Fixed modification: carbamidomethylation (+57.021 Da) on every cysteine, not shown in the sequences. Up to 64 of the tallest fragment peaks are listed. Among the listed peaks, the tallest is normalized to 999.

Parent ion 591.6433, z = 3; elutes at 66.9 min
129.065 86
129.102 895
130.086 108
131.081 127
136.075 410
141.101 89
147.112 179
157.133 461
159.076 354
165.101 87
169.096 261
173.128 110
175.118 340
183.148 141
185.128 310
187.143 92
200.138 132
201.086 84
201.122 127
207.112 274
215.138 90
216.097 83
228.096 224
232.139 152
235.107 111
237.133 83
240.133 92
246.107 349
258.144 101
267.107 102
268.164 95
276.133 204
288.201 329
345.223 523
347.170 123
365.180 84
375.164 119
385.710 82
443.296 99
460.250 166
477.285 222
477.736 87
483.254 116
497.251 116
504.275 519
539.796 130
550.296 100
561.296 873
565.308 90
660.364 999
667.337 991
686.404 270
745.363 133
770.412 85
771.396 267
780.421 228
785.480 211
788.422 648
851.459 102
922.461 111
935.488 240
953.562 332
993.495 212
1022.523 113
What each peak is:
- y1, 175.12
- y2, 288.20
- y4, 504.28
- y5, 667.34
- y6, 780.42
- y7, 851.46
- y12^2, 745.36
- b2, 185.13
- b5, 550.30
- b8, 922.46
- b9, 993.50
- b9^2, 497.25
- a2, 157.13
- imm(Y), 136.08
Peptide call: ALVHEKDEAIYSEIR (confidence 99%)
Modifications: none
Calculated monoisotopic mass: 1771.9105 Da
Precursor error: -1.3 ppm
Intensity explained: 29%
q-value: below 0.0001
Neutral mass: 1771.908 Da

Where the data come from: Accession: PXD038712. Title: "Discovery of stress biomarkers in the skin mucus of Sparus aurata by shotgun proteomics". The material is from Sparus aurata. Recorded for this sample: material: skin mucus; treatment: hypoxia. The peptides come from proteins digested with trypsin. Instrument | Q Exactive.